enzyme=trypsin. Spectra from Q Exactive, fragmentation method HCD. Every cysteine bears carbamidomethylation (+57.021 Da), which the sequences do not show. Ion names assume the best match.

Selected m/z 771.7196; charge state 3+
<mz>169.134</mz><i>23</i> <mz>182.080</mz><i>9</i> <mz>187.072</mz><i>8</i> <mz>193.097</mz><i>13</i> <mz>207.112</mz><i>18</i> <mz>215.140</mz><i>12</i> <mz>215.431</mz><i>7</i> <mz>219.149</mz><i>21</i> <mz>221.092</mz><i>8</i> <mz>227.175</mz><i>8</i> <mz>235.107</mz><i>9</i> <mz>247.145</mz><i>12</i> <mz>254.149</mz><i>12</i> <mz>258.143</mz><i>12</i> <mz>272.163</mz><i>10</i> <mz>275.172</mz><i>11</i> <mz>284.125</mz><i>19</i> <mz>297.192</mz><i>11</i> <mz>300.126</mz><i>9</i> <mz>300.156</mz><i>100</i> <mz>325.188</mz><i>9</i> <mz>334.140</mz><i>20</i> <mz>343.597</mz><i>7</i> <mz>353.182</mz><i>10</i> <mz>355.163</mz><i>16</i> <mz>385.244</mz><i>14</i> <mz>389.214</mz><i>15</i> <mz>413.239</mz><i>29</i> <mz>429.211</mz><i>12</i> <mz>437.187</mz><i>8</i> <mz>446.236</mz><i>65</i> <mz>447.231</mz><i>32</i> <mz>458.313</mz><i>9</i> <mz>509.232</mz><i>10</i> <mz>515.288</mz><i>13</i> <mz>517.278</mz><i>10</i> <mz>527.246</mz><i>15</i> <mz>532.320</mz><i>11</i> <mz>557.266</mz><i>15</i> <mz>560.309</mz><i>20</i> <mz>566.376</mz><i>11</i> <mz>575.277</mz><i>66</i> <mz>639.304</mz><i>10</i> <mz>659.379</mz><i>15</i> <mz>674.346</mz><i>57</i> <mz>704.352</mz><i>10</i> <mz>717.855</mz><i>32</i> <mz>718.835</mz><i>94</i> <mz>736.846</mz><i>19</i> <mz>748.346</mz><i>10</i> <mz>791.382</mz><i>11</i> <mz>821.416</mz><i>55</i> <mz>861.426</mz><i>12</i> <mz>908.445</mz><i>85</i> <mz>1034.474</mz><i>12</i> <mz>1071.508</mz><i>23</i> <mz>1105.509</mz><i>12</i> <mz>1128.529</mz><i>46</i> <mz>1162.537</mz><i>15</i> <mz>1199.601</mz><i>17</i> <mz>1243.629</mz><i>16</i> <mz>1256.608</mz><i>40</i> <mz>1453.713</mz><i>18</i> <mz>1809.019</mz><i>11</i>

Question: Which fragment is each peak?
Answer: 275.17 is y2 +QK, 389.21 is y3 +N, 446.24 is y4 +G, 575.28 is y5 +E, 674.35 is y6 +V, 821.42 is y7 +F, 908.45 is y8 +S, 1071.51 is y9 +Y, 1128.53 is y10 +G, 187.07 is b2 +AD, 300.16 is b3 +L, 413.24 is b4 +L, 560.31 is b5 +F, 659.38 is b6 +V, 861.43 is b8 +DS, 258.14 is y2-NH3, 429.21 is y4-NH3, 557.27 is y5-H2O, 527.25 is y9-H2O 2+, 717.86 is y14-H2O 2+, 272.16 is a3, 385.24 is a4, 193.10 is internal GY-CO, 207.11 is internal SF-CO, 219.15 is internal FV-CO, 221.09 is internal GY, 227.18 is internal LL, 235.11 is internal SF, 247.15 is internal FV, 254.15 is internal PVG, 325.19 is internal PVGA

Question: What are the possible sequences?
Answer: ADLLFVDSPVGAGYSFVEGNQK, 99%

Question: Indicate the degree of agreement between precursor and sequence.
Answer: The expected m/z is 771.7181, making the error +1.9 ppm.

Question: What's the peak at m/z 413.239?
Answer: The signal at m/z 413.239 is annotated b4: the first 4 residues (ADLL), charge 1+.

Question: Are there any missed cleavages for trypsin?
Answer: Missed sites: 0.